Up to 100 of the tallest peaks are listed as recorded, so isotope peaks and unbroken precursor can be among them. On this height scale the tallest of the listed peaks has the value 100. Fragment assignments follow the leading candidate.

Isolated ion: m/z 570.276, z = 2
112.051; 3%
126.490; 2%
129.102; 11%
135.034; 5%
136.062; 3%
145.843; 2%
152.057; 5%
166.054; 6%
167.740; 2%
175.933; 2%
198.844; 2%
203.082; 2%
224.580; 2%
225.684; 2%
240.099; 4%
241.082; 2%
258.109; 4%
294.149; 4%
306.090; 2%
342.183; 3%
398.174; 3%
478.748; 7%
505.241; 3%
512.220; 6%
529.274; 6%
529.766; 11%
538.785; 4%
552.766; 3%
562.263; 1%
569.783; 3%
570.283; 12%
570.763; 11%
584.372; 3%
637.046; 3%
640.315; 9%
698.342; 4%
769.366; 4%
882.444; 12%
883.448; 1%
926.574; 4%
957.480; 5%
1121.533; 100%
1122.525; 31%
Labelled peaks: y1 at 166.054; b2-H2O at 240.099; b2-NH3 at 241.082; b2 at 258.109; y2 at 294.149; b8-H2O^2+ at 478.748; y4 at 512.220; y5 at 640.315; b6-NH3 at 698.342; y6 at 769.366; y7 at 882.444; y7 M+1 at 883.448; b8-NH3 at 957.480
Best hit: QELEKSMKM[+15.9949], 0.98
Mods: oxidation on M9
Formula: C46H82N12O17S2
Monoisotopic mass: 1138.5362 Da
Share of listed intensity explained: 21%
Bonds covered: 6 of 8
Protein: Targeting protein for Xklp2 (TPX2, Q9ULW0)
Residues: 213-221
Measured neutral mass: 1138.537 Da

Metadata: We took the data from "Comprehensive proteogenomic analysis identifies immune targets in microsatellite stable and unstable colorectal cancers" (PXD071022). Source species: Homo sapiens. The peptides under study were measured in the absence of a protease digestion step. Spectra were acquired on Orbitrap Ascend.